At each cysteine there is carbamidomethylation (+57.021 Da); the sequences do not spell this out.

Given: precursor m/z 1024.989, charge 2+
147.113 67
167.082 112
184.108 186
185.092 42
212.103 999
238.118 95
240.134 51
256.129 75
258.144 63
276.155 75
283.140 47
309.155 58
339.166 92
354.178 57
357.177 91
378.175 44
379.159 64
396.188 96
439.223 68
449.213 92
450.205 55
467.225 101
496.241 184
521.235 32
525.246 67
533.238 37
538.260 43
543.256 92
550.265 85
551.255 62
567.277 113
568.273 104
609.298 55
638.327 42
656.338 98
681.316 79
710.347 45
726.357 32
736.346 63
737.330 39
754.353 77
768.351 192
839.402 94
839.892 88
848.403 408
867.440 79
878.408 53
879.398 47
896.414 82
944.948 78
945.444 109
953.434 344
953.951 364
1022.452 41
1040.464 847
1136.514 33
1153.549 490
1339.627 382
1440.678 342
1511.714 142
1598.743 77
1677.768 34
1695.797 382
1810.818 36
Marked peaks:
m/z 147.113: y1
m/z 276.155: y2
m/z 439.223: y3
m/z 496.241: y4
m/z 567.277: y5
m/z 681.316: y6
m/z 768.351: y7
m/z 953.434: y9
m/z 1040.464: y10
m/z 1339.627: y12
m/z 1440.678: y13
m/z 1511.714: y14
m/z 1598.743: y15
m/z 1695.797: y16
m/z 848.403: y16(2+)
m/z 953.951: y18(2+)
m/z 240.134: b3
m/z 354.178: b4
m/z 538.260: b6
m/z 609.298: b7
m/z 710.347: b8
m/z 258.144: y2-18
m/z 1022.452: y10-18
m/z 1136.514: y11-17
m/z 568.273: y11-18(2+)
m/z 839.402: y16-18(2+)
m/z 839.892: y16-17(2+)
m/z 944.948: y18-18(2+)
m/z 945.444: y18-17(2+)
m/z 521.235: b6-17
m/z 878.408: b9-18
m/z 879.398: b9-17
m/z 167.082: internal PS-18
m/z 184.108: internal PN-28
m/z 185.092: internal PS
m/z 212.103: internal PN
m/z 238.118: internal PSA-18
m/z 256.129: internal PSA
m/z 283.140: internal APN
m/z 309.155: internal PNP
m/z 357.177: internal PSAT
m/z 396.188: internal PNPS
m/z 467.225: internal PNPSA
m/z 543.256: internal PSATW
m/z 656.338: internal PSATWI
Best candidate: AAPNPSATWISGQSNAGYEK
Estimated probability: 99%
Modifications: none
Formula: C89H133N25O31
Matched intensity: 82%
Bond coverage: 16 of 19
Observed mass: 2047.963 Da
Residues the ladder does not order: W9-I10, G12-Q13

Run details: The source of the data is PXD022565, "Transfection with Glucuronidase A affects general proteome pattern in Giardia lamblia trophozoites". Taxon: Giardia duodenalis assemblage B. Conditions of this sample: strain: WBC6; material: trophozoites; genotype: wild type (untransfected); medium: modified TYI-S-33. Digestion enzyme: trypsin. Fragmentation: HCD; instrument: Q Exactive HF.